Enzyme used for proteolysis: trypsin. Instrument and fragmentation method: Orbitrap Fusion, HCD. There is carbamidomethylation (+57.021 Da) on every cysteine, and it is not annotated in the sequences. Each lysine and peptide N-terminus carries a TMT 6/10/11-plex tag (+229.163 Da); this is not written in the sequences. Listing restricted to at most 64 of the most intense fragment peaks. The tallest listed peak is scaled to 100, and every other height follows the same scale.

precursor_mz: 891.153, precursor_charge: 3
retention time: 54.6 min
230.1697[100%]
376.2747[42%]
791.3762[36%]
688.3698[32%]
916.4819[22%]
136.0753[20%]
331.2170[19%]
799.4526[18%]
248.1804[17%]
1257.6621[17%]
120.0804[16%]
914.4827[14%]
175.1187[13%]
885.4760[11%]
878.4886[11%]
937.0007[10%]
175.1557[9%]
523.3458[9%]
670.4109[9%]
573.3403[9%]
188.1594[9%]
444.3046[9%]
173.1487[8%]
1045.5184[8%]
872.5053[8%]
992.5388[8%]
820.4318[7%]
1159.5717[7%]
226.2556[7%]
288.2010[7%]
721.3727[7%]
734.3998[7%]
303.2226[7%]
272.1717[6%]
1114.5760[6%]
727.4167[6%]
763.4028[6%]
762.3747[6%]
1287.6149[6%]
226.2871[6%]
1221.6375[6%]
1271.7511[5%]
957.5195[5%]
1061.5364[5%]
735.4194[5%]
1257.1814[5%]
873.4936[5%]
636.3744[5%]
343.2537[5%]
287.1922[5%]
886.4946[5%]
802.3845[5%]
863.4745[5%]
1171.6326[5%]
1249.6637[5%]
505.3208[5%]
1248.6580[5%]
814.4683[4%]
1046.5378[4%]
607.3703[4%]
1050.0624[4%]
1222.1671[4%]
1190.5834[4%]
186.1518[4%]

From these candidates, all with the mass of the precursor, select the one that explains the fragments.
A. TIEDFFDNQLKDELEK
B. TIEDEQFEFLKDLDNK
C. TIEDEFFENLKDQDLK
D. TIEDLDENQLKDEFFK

The answer is D.

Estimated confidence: 99%
Annotation:
imm. F 120.0804
cleaved tag 230.1697
a(1) 303.2226
b(1) 331.2170
y(1) 376.2747
b(2) 444.3046
y(2) 523.3458
b(3) 573.3403
y(6)++ 636.3744
y(3) 670.4109
b(4) 688.3698
y(4) 799.4526
y(10)++ 878.4886
precursor-NH3+++ 885.4760
y(5) 914.4827
b(6) 916.4819
b(12)++ 937.0007
y(12)++ 992.5388
b(7) 1045.5184
y(13)++ 1050.0624
y(14)++ 1114.5760
b(8) 1159.5717
y(6) 1271.7511
b(9) 1287.6149